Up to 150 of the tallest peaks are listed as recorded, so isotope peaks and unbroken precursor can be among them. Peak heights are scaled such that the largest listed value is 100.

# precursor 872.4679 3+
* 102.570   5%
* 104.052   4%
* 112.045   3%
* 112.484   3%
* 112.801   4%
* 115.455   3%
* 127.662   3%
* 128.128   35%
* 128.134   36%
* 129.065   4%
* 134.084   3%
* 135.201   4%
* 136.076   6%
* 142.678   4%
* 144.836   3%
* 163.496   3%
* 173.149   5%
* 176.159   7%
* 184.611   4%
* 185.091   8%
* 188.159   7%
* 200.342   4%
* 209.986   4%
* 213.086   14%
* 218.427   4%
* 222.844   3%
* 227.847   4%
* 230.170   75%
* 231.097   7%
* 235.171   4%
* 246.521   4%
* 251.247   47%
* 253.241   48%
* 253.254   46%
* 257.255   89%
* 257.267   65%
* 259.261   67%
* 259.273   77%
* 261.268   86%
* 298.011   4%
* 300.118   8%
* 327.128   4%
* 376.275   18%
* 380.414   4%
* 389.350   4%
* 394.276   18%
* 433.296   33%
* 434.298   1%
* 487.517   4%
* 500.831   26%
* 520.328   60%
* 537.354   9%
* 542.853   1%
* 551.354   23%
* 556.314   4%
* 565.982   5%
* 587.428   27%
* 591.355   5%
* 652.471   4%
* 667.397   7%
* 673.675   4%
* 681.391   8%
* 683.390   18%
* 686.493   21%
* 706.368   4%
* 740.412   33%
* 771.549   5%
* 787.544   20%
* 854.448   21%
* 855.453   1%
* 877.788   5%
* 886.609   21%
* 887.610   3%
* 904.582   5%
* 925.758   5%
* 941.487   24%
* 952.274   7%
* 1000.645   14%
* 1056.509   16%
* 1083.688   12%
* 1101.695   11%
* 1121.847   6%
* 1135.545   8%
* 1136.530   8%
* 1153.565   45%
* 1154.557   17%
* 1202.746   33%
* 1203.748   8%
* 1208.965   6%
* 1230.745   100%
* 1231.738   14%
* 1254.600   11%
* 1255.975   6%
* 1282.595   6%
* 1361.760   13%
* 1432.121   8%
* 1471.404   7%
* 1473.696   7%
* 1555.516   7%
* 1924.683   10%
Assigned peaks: 1230.745 = b7; 230.170 = intact tag; 520.328 = y3; 1153.565 = y9; 128.134 = tag reporter; 128.128 = tag reporter; 433.296 = y2; 1202.746 = a7; 740.412 = y5; 587.428 = b1; 500.831 = b5^2; 941.487 = y7; 551.354 = b6^2; 886.609 = b4; 854.448 = y6; 686.493 = b2; 787.544 = b3; 394.276 = b3^2; 376.275 = y1; 683.390 = y4; 1056.509 = y8; 1000.645 = b5; 213.086 = internal PD; 1083.688 = b6-18; 1101.695 = b6; 1254.600 = y10; 185.091 = internal PD-28; 300.118 = internal PDS; 1135.545 = y9-18; 681.391 = b8^2; 1136.530 = y9-17; 1203.748 = a7 isotope; 231.097 = internal TE; 136.076 = immonium Y; 104.052 = immonium M; 887.610 = b4 isotope; 434.298 = y2 isotope; 855.453 = y6 isotope
Top hit: (tmt)-K(tmt)VTVNTEMTPDSNGYSGK(tmt)
Confidence: 99%
Chemical formula: C104[13C]12H190N25[15N]3O37S; Mass error: -2.4 ppm; Intensity explained: 51%; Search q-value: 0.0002; Protein's organism: Mytilus galloprovincialis; Precursor neutral mass: 2614.382 Da

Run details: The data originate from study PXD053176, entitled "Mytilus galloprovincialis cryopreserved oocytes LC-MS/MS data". Sample source (organism): Mytilus galloprovincialis. The sample: material: oocytes; multiplexed conditions: seawater control, DMSO 1.5 M, ethylene glycol 1.5 M, each cryoprotectant with flash freezing or monitored slow freezing; fraction: 5. The protein sample was treated with trypsin for digestion. Mass spectrometer used: LTQ Orbitrap Elite.